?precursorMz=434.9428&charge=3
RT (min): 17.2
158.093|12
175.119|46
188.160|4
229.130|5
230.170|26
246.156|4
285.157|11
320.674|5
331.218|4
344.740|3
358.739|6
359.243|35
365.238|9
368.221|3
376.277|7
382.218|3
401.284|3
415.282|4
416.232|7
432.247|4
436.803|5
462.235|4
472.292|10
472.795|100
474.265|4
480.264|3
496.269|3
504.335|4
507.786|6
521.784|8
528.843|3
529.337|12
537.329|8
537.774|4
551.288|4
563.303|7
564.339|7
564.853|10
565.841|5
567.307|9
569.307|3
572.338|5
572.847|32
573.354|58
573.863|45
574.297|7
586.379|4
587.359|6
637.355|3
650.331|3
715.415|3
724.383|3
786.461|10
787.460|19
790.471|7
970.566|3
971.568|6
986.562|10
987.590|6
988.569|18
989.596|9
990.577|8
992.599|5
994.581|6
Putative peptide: (tmt)-EK(tmt)LDIAR (fairly high, 90%)
Calculated monoisotopic mass: 1301.8073 Da; Mass error: -0.5 ppm; Bonds covered: 5 of 6; Precursor neutral mass: 1301.807 Da; Order not shown by the fragments: E1-K2
Identified fragments: {"175.12": "y1", "246.16": "y2", "359.24": "y3", "474.27": "y4", "587.36": "y5", "358.74": "b2 2+", "415.28": "b3 2+", "472.80": "b4 2+", "529.34": "b5 2+", "564.85": "b6 2+", "158.09": "y1-NH3", "229.13": "y2-NH3", "331.22": "a1", "586.38": "internal K(tmt)LD", "230.17": "tag ion"}

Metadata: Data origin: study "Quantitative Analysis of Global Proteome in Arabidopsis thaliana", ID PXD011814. Species sampled: Arabidopsis thaliana. The sample: material: seedling. Enzymatic digestion was performed using trypsin. Fragmentation: HCD; instrument: Q Exactive.